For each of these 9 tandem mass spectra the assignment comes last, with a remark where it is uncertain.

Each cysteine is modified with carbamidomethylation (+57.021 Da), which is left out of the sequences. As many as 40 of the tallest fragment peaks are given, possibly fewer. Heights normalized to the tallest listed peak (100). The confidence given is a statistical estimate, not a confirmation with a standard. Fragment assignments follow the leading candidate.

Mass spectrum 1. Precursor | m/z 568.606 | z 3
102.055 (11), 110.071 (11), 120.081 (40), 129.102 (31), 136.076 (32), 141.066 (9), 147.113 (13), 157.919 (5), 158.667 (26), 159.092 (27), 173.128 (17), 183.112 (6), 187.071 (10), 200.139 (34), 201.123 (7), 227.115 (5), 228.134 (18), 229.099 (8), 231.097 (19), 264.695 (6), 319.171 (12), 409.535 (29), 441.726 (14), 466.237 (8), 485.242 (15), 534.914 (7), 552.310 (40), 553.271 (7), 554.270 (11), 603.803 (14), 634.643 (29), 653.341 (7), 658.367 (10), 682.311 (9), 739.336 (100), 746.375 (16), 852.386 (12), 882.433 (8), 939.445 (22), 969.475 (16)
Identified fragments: imm E at 102.06, imm F at 120.08, imm Y at 136.08, y3+ at 319.17, y4+ at 466.24, y5+ at 553.27, y6+ at 682.31, y7+ at 739.34, b7+ at 852.39, y9+ at 939.45
Proposed sequence: YKDNPFSLGESFGSR - confident
Calculated mass: 1702.7951 Da; Intensity explained: 35%; Bonds covered: 7 of 14; Protein: ADP-ribosylation factor GTPase-activating protein 2 (ARFGAP2, Q8N6H7); Protein positions: 358-372; Precursor neutral mass: 1702.796 Da

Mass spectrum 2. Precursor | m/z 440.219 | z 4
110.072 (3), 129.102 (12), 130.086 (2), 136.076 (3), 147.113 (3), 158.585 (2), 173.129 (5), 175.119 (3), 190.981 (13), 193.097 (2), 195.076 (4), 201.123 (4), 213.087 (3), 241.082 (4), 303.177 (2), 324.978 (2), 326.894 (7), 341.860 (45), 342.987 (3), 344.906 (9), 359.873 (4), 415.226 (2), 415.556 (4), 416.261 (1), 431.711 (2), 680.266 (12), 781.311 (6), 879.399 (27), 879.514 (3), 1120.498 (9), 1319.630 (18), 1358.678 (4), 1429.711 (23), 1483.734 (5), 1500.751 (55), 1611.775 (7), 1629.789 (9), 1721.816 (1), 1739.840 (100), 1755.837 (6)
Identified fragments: y1+ at 175.12, b2-NH3+ at 241.08, y2+ at 303.18, y9+++ at 415.23, y3+ at 416.26, y10+ at 1358.68, y11+ at 1429.71, y12-NH3+ at 1483.73, y12+ at 1500.75, y13-H2O+ at 1611.78, y13+ at 1629.79
Proposed sequence: QEAADRERQEELQR - confident
Calculated mass: 1756.8452 Da; Intensity explained: 27%; Bonds covered: 8 of 13; Protein: Protein Hook homolog 2 (HOOK2, Q96ED9); Protein positions: 474-487; Precursor neutral mass: 1756.847 Da

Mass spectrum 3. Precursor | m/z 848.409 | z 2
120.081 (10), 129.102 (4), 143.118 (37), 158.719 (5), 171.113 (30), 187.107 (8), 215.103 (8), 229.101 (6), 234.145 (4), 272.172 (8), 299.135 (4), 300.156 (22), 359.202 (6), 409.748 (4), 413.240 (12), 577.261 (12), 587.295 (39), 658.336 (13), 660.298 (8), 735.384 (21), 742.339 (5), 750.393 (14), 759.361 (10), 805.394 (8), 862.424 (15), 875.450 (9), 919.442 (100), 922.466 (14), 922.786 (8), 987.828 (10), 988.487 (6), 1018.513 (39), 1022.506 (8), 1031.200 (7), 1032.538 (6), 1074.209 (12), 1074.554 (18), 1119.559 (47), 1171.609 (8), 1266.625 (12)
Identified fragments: imm F at 120.08, a2+ at 187.11, b2+ at 215.10, int(PM) at 229.10, y2+ at 272.17, y3+ at 359.20, b5+ at 577.26, y5+ at 587.30, y6+ at 658.34, b6-H2O+ at 660.30, b7-H2O+ at 759.36, y7+ at 805.39, y8+ at 862.42, y9+ at 919.44, y10+ at 1018.51, y11+ at 1119.56, y12+ at 1266.63
Proposed sequence: DVTNFTVGGFAPMSPR - confident
Calculated mass: 1694.8086 Da; Intensity explained: 56%; Bonds covered: 11 of 15; Protein: Transcription elongation factor SPT5 (SUPT5H, O00267); Protein positions: 653-668; Precursor neutral mass: 1694.803 Da

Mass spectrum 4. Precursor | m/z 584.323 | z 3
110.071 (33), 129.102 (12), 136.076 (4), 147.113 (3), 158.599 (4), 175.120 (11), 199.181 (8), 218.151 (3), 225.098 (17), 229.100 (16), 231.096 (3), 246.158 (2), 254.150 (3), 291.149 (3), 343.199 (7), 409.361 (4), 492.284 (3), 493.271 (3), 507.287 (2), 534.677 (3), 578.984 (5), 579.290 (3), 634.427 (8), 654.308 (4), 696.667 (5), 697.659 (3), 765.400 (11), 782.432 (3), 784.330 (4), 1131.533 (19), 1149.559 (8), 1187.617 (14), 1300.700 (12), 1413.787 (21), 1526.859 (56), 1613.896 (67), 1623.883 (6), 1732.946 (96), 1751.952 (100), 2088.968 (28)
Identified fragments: imm H at 110.07, y1+ at 175.12, b2+ at 225.10, y11+ at 1187.62, y12+ at 1300.70, y13+ at 1413.79, y14+ at 1526.86, y15+ at 1613.90
Proposed sequence: HSLLLSSSPNRIPSSR - probable
Calculated mass: 1749.9486 Da; Intensity explained: 37%; Bonds covered: 6 of 15; Precursor neutral mass: 1749.947 Da

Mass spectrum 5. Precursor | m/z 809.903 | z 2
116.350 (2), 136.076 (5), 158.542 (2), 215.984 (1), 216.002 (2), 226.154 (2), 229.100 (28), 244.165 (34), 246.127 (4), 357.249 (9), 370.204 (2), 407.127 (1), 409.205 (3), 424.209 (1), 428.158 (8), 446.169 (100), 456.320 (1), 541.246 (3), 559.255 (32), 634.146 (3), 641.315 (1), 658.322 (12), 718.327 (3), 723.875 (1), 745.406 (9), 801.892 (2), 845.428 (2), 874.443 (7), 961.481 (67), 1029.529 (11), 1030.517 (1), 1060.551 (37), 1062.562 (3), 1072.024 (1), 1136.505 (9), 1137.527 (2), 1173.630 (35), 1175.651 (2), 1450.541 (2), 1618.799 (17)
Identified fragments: b5-H2O+ at 541.25, b5+ at 559.26, b6-NH3+ at 641.32, b6+ at 658.32, y7+ at 874.44, y8+ at 961.48, y9+ at 1060.55, precursor+ at 1618.80
Proposed sequence: RPM[Oxidation]SAVSVENHFTK - possible
Precursor neutral mass: 1617.791 Da

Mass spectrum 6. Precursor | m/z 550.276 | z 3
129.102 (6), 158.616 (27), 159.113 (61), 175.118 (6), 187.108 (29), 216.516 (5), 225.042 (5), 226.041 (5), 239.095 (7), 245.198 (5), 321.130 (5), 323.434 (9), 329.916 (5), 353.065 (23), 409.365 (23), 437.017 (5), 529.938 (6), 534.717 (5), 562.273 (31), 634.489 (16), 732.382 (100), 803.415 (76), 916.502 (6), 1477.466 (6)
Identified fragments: a2+ at 159.11, y1+ at 175.12, b2+ at 187.11, y4+ at 562.27, y6+ at 732.38, y7+ at 803.42, y8+ at 916.50
Proposed sequence: SVMDATQIAGLNCLR - probable
Calculated mass: 1647.8073 Da; Intensity explained: 65%; Bonds covered: 6 of 14; Protein: Heat shock 70 kDa protein 4 (HSPA4, P34932); Protein positions: 155-169; Precursor neutral mass: 1647.806 Da

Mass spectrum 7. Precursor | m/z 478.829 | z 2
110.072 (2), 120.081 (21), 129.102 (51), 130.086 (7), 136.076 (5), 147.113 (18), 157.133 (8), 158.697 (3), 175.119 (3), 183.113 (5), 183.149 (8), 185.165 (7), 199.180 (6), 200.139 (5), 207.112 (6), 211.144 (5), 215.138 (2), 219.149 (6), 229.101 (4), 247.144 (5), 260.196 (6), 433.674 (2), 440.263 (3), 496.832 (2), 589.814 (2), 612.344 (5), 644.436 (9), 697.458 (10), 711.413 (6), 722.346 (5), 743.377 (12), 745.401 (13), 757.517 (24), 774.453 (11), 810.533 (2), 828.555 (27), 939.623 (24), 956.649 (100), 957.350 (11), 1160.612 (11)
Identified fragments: y1-H2O+ at 129.10, y1-NH3+ at 130.09, y1+ at 147.11, b2-NH3+ at 183.11, b2+ at 200.14, y2+ at 260.20, y6+ at 644.44, b7+ at 697.46, y7+ at 757.52, y8+ at 828.56, precursor+ at 956.65
Proposed sequence: KALGITLIK - confident
Calculated mass: 955.6430 Da; Intensity explained: 56%; Bonds covered: 5 of 8; Protein: Glycerol-3-phosphate dehydrogenase 1-like protein (GPD1L, Q8N335); Protein positions: 114-122; Precursor neutral mass: 955.643 Da

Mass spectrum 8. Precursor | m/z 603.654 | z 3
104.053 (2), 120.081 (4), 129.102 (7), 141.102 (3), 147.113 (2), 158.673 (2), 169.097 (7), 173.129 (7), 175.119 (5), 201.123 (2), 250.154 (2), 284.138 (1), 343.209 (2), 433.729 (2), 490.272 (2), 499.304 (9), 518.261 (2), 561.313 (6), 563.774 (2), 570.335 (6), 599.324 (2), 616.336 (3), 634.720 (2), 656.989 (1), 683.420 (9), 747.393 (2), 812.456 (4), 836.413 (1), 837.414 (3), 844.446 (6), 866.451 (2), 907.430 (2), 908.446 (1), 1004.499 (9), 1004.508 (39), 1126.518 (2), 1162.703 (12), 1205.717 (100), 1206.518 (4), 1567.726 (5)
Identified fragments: imm M at 104.05, y1+ at 175.12, y4++ at 250.15, b8++ at 433.73, y4+ at 499.30, b10++ at 563.77, y5+ at 570.34, y6+ at 683.42, y7+ at 812.46, b8+ at 866.45, b10+ at 1126.52
Proposed sequence: AERPGLQNMELAPVQR - probable
Calculated mass: 1807.9363 Da; Intensity explained: 16%; Bonds covered: 6 of 15; Protein: LLGL scribble cell polarity complex component 2 (LLGL2, Q6P1M3); Protein positions: 683-698; Precursor neutral mass: 1807.940 Da

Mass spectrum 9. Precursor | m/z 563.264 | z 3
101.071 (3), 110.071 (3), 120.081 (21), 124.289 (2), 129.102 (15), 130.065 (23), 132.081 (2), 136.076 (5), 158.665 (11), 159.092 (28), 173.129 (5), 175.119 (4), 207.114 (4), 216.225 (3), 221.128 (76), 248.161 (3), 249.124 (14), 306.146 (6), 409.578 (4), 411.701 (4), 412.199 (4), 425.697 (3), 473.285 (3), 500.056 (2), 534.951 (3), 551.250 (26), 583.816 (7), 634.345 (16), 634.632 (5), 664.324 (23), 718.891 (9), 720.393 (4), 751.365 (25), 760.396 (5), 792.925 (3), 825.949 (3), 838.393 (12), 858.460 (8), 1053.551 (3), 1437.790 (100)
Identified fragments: y1-H2O+ at 129.10, imm Y at 136.08, imm W at 159.09, y2+ at 248.16, b6++ at 425.70, y5+ at 551.25, y6+ at 664.32, y7+ at 751.37, y8+ at 838.39
Proposed sequence: YKWDAWSSLGDMTK - probable
Calculated mass: 1686.7712 Da; Intensity explained: 28%; Bonds covered: 5 of 13; Protein: Acyl-CoA-binding domain-containing protein 5 (ACBD5, Q5T8D3); Protein positions: 97-110; Precursor neutral mass: 1686.770 Da

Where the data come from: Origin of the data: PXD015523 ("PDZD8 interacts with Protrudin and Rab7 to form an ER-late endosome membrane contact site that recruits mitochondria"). Origin (species): Homo sapiens. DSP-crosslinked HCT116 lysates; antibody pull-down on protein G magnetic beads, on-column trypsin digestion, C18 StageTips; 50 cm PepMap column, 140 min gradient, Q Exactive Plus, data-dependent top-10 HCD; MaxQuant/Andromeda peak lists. Cleavage enzyme: trypsin. The instrument used was Q Exactive Plus. Note that fragments of known charge are reported as if singly charged.